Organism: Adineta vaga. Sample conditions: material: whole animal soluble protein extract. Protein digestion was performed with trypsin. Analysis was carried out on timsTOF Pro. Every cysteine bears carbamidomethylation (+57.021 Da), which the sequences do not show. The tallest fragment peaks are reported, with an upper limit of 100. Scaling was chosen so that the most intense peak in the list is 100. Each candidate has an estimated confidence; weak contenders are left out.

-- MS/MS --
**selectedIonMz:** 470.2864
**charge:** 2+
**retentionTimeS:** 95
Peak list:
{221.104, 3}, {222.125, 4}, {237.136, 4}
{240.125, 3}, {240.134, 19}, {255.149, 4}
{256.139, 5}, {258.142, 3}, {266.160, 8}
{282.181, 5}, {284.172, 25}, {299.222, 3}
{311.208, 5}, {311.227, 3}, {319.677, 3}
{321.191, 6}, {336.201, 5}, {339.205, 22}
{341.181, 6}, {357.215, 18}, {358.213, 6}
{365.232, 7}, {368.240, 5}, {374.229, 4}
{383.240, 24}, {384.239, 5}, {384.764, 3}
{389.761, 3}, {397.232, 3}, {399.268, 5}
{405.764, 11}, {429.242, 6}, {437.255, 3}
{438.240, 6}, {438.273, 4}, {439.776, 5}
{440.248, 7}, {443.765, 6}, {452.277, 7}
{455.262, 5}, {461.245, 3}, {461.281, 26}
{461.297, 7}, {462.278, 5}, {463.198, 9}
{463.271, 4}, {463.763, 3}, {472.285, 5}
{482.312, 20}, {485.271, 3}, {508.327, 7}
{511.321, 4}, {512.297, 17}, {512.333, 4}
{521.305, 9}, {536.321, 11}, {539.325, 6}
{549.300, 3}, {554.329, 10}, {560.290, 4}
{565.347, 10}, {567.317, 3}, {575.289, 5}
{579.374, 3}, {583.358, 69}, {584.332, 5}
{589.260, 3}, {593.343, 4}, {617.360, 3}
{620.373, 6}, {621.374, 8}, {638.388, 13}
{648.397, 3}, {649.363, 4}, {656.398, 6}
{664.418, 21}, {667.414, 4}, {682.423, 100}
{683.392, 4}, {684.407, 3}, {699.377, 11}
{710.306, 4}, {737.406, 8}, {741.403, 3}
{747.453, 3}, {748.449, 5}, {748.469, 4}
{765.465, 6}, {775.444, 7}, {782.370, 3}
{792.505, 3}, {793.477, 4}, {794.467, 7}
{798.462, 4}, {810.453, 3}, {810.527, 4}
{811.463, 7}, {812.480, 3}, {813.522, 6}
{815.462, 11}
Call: EKVTVVHK [0.99]
Modified residues: none
Monoisotopic mass: 938.5549 Da
Precursor mass error: +3.5 ppm
Share of listed intensity explained: 54%
Bonds covered: 7 of 7
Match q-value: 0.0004
Precursor neutral mass: 938.558 Da
Order not fixed by the main ion series: none
Peak labels: 284.172 y2, 383.240 y3, 482.312 y4, 583.358 y5, 682.423 y6, 810.527 y7, 405.764 y7(2+), 258.142 b2, 357.215 b3, 656.398 b6, 397.232 b7(2+), 266.160 y2-H2O, 365.232 y3-H2O, 565.347 y5-H2O, 664.418 y6-H2O, 792.505 y7-H2O, 240.134 b2-H2O, 339.205 b3-H2O, 440.248 b4-H2O, 539.325 b5-H2O, 638.388 b6-H2O, 775.444 b7-H2O, 461.281 precursor-H2O(2+), 237.136 internal VH, 336.201 internal VVH